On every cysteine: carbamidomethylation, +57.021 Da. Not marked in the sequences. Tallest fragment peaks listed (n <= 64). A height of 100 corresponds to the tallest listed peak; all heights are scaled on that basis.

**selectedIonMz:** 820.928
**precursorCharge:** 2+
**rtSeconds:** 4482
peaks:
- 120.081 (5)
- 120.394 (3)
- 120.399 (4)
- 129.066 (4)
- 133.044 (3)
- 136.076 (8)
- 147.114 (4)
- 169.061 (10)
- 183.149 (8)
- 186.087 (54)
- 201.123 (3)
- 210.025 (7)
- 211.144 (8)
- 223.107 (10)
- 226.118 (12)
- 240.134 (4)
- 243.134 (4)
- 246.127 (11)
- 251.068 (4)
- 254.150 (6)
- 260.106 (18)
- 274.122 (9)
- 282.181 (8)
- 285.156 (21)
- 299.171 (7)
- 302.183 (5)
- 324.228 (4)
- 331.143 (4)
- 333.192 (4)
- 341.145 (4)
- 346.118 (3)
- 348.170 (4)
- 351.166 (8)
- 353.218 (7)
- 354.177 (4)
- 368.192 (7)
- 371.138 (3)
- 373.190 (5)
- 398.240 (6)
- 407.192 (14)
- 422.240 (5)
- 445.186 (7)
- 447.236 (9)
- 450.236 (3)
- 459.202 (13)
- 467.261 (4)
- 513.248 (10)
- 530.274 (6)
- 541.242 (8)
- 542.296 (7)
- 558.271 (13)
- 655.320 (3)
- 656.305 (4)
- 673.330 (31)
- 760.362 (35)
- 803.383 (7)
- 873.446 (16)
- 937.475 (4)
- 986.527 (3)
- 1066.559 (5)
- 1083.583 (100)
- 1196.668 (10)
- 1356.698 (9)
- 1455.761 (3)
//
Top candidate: GQVCLPIISPENWK, probability 99%
Modifications: only the fixed ones; Calculated monoisotopic mass: 1639.8392 Da; Matched intensity: 69%; Protein match: UBC core domain-containing protein (PLOB_00027727, A0ABN8NWG9); Species: Porites lobata; Order taken from the database: G1-Q2, P10-E11
Fragment annotation:
imm C(cam): 133.044
y1: 147.114
b2-NH3: 169.061
internal-LP-CO: 183.149
b2: 186.087
internal-IS: 201.123
internal-LP: 211.144
internal-CL-CO: 246.127
internal-VC: 260.106
internal-CL: 274.122
b3: 285.156
internal-LPI: 324.228
y2: 333.192
internal-PEN: 341.145
internal-VCL: 373.190
b4: 445.186
y3: 447.236
a5: 530.274
b5-NH3: 541.242
y9²⁺: 542.296
b5: 558.271
b6: 655.320
y5-NH3: 656.305
y5: 673.330
y6: 760.362
y7: 873.446
y8: 986.527
y9-NH3: 1066.559
y9: 1083.583
y10: 1196.668
y11: 1356.698
y12: 1455.761

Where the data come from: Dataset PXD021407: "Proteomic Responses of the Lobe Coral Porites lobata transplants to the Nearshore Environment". Source species: Porites lobata. Conditions of this sample: material: coral fragment; extract: host S9 post-mitochondrial protein fraction, tryptic digest. The protein sample was treated with trypsin for digestion. Instrument = Q Exactive; fragmentation = HCD.